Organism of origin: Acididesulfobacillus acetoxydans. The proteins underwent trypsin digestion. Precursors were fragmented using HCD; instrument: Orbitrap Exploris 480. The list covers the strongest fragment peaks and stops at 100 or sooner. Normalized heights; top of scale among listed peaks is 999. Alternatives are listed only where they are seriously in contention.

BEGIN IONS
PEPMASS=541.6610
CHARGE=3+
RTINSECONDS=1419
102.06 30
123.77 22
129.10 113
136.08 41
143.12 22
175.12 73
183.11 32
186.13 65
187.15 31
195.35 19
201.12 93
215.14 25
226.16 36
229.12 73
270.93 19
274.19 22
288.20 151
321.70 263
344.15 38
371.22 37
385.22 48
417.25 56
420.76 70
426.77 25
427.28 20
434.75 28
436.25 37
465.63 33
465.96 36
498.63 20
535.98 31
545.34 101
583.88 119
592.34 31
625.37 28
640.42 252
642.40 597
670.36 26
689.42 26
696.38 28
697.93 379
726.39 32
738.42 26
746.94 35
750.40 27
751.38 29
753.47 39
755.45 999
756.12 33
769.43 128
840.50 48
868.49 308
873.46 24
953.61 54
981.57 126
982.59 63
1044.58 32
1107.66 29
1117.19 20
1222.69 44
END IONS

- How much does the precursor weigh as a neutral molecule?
  It is 1621.961 Da, since (m/z − 1.00728) × 3 gives that value.

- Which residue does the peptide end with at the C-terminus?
  The residue is arginine (R).

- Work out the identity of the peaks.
  102.06 = imm E, 175.12 = y1, 201.12 = a2, 226.16 = int(PK), 229.12 = b2, 288.20 = y2, 321.70 = y5²⁺, 344.15 = b3, 385.22 = b7²⁺, 417.25 = y3, 427.28 = y11³⁺, 434.75 = b8²⁺, 535.98 = precursor-NH3³⁺, 545.34 = y4, 583.88 = y10²⁺, 625.37 = y5-NH3, 640.42 = y11²⁺, 642.40 = y5, 670.36 = b6, 689.42 = y12-NH3²⁺, 697.93 = y12²⁺, 746.94 = y13-NH3²⁺, 755.45 = y13²⁺, 769.43 = b7, 840.50 = a8, 868.49 = b8, 953.61 = y8, 981.57 = b9

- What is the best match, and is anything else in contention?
  #1 IDDLGRVVIPKEIR (99%)